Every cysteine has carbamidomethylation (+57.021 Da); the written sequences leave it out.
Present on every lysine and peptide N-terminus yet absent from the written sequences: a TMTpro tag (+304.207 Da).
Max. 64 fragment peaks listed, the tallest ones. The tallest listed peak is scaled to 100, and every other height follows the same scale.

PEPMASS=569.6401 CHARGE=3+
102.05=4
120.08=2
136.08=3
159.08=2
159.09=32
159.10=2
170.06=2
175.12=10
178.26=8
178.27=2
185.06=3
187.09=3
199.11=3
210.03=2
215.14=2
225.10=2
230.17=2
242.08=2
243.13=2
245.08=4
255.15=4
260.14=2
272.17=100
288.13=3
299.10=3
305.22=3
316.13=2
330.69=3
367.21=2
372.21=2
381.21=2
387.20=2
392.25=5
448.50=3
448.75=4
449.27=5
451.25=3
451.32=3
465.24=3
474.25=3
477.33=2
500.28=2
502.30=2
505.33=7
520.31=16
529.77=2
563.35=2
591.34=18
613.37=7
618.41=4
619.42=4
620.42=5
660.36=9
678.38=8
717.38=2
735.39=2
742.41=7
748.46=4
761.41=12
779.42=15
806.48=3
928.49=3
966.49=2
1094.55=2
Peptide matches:
  GSAASTWELLDPR (prob. 99%)
Mods: only the fixed ones
Precursor error: +1.5 ppm
Intensity explained: 71%
Bonds covered: 11 of 12
Protein match: Probable cysteine--tRNA ligase, mitochondrial (Cars2, Q8BYM8)
Species: Mus musculus
Residues the ladder does not order: G1-S2
Peak annotations:
immonium E	102.05
immonium W	159.09
y1	175.12
EL-28 internal	215.14
EL internal	243.13
y2-17	255.15
TW-28 internal	260.14
y2	272.17
TW internal	288.13
intact tag	305.22
WE internal	316.13
y3	387.20
b2	449.27
y4	500.28
b3-18	502.30
b3	520.31
a4	563.35
b4	591.34
y5	613.37
b5-18	660.36
b5	678.38
y6	742.41
b6-18	761.41
b6	779.42
y7	928.49
b8	1094.55

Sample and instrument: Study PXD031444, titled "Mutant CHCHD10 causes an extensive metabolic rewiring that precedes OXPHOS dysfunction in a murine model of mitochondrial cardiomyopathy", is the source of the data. Sample: Mus musculus. The sample: material: heart. For digestion, trypsin was used. The peptide ions were fragmented by HCD; the mass spectrometer was Orbitrap Fusion Lumos.